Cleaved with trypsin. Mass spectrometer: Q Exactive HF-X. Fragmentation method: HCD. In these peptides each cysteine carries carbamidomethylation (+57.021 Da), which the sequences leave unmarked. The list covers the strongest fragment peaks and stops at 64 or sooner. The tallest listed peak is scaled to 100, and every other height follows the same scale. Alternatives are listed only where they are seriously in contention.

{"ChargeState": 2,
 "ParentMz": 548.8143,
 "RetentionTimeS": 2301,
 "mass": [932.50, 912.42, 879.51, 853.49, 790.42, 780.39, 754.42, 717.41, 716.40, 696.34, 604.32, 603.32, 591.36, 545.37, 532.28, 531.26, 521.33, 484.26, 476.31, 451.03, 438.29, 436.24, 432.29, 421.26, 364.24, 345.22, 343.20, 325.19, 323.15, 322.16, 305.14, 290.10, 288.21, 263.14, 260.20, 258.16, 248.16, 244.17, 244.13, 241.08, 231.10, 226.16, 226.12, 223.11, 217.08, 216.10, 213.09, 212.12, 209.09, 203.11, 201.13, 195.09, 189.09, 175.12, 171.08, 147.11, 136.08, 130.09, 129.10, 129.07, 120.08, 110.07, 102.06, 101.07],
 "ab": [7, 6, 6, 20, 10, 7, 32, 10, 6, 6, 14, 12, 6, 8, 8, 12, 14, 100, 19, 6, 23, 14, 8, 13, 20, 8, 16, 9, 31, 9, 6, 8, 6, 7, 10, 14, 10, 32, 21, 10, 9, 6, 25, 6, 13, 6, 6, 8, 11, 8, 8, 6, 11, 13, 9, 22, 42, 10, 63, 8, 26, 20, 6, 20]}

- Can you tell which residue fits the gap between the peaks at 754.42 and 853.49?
  Peak-to-peak difference 99.07; matches valine (V), residue mass 99.07.

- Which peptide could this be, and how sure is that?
  DKVYVFTPK
ID confidence: near certain, 99%

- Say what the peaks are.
  imm(F) at 120.08; y1-H2O at 129.10; y1-NH3 at 130.09; imm(Y) at 136.08; y1 at 147.11; b2-H2O at 226.12; y2-H2O at 226.16; b2 at 244.13; y2 at 244.17; b3-H2O at 325.19; b3 at 343.20; y3 at 345.22; y5 at 591.36; y6 at 754.42; y7 at 853.49; b8-H2O at 932.50